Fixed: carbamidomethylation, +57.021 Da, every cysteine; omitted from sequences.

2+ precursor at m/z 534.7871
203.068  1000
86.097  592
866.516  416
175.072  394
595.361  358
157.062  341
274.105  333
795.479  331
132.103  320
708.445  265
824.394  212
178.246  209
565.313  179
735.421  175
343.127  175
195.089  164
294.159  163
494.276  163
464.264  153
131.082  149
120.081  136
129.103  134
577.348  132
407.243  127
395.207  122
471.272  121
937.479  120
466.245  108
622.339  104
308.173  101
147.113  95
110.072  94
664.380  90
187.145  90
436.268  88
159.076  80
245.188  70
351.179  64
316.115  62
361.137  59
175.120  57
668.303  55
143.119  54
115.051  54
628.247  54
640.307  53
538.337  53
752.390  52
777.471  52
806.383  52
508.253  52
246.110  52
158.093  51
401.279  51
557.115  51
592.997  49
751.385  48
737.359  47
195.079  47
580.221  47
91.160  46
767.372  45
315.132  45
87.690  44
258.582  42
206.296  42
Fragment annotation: 132.103 y1 +L | 245.188 y2 +L | 401.279 y4 +VG | 538.337 y5 +H | 595.361 y6 +G | 708.445 y7 +L | 795.479 y8 +S | 866.516 y9 +A | 203.068 b2 +SD | 274.105 b3 +A | 361.137 b4 +S | 668.303 b7 +LGH | 767.372 b8 +V | 824.394 b9 +G | 937.479 b10 +L | 777.471 y8-H2O | 343.127 b4-H2O | 806.383 b9-H2O | 175.072 a2 | 246.110 a3 | 640.307 a7 | 131.082 internal AS-CO | 159.076 internal AS | 195.089 internal GH | 294.159 internal GHV | 308.173 internal LGH | 351.179 internal GHVG | 395.207 internal SLGH | 407.243 internal LGHV | 86.097 immonium L/I | 110.072 immonium H
Suggested sequence: SDASLGHVGLL
Reliability: 99%
Precursor mass error: -1.4 ppm
Bonds covered: 9 of 10
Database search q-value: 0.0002
Neutral mass: 1067.560 Da
Order not shown by the fragments: S1-D2

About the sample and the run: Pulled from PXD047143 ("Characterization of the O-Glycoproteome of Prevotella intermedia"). Derived from Prevotella intermedia ATCC 25611 = DSM 20706. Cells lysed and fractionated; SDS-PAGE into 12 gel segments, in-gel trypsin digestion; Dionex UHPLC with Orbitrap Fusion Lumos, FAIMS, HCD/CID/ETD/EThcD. Experimental condition: strain: ATCC 25611. The proteins had been digested by trypsin. The data come from Orbitrap Fusion Lumos.